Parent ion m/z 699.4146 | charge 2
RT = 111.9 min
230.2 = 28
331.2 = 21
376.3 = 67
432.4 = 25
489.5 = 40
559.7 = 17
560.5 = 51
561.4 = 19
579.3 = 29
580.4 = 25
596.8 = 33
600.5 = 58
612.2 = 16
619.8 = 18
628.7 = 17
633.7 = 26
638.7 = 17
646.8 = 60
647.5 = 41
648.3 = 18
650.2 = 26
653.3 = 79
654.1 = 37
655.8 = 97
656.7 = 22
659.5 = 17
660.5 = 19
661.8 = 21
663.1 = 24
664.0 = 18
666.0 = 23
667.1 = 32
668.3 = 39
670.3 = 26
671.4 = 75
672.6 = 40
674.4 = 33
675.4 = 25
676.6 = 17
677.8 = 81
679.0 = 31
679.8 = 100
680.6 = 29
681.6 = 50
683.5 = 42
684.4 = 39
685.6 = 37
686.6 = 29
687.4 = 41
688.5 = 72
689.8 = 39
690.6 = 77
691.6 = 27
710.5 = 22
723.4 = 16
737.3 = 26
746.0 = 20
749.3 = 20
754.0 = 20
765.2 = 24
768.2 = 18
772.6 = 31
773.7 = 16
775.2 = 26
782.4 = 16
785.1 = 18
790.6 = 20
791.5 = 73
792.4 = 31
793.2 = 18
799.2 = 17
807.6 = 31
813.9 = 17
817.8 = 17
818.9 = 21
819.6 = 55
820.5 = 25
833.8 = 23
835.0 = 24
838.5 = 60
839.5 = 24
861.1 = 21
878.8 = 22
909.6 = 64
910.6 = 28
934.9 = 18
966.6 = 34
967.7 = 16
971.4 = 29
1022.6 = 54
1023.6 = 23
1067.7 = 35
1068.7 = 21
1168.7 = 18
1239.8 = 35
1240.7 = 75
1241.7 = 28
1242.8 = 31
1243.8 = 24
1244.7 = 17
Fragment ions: 376.3 (y1 +K[+229.1629]), 489.5 (y2 +I), 560.5 (y3 +A), 688.5 (y4 +Q), 819.6 (y5 +M), 966.6 (y6 +F), 1067.7 (y7 +T), 331.2 (b1 +[+229.1629]-T), 432.4 (b2 +T), 579.3 (b3 +F), 710.5 (b4 +M), 838.5 (b5 +Q), 909.6 (b6 +A), 1022.6 (b7 +I), 690.6 (precursor-H2O++), 839.5 (b5 13C), 910.6 (b6 13C), 967.7 (y6 13C), 1023.6 (b7 13C), 1068.7 (y7 13C)
Call: [+229.1629]-TTFMQAIK[+229.1629]
Estimated probability: 99%
Lower-ranked matches: none found
Formula: C58[13C]8H110N12[15N]2O16S
Calculated mass: 1396.8154 Da
Explained intensity: 25%
Backbone bonds with an ion: 7 of 7
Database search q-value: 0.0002
Protein: Protein diaphanous homolog 3 (DIAPH3, Q9NSV4)
Protein positions: 1006-1013
Protein's organism: Homo sapiens
Order taken from the database: none

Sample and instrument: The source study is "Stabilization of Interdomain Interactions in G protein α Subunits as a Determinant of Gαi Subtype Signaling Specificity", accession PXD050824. Origin (species): Homo sapiens. Enzyme used for proteolysis: trypsin. For these measurements the instrument was Orbitrap Fusion and fragmentation was done by CID. Fragment m/z values are accurate only to about 0.5.